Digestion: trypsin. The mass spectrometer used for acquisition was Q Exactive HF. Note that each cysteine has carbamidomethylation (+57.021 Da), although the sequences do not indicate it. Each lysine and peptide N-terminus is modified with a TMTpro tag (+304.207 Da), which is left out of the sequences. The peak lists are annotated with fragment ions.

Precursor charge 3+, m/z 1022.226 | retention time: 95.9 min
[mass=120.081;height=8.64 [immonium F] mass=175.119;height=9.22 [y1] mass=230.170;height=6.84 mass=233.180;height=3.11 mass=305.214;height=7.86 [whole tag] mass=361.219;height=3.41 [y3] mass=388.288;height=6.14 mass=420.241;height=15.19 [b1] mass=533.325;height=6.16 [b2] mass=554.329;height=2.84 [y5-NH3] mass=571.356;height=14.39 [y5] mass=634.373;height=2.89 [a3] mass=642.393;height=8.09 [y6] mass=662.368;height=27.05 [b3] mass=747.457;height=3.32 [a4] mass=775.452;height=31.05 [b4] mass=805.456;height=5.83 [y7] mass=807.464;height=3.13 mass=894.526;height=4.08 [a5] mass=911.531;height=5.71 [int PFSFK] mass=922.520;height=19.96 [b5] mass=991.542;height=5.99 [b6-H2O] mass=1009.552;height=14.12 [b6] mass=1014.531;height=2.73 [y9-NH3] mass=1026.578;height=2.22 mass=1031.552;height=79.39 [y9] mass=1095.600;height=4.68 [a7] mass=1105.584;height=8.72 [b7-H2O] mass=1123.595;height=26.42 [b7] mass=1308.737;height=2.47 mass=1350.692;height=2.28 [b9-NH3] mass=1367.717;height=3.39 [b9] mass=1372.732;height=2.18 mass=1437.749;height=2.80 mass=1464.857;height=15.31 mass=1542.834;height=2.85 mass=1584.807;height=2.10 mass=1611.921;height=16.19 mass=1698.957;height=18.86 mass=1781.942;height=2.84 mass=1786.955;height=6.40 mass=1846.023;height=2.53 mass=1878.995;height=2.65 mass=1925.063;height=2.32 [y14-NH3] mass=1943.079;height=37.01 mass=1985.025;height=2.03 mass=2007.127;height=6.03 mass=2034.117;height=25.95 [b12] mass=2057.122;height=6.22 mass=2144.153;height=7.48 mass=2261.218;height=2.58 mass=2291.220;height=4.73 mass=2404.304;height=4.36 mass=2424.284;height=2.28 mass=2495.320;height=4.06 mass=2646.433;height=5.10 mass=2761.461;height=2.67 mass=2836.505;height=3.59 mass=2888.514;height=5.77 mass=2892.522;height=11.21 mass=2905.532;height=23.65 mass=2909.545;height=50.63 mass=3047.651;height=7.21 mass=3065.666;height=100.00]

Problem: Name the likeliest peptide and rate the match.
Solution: DLELFSNPFSFKPEYAPISVR (99%)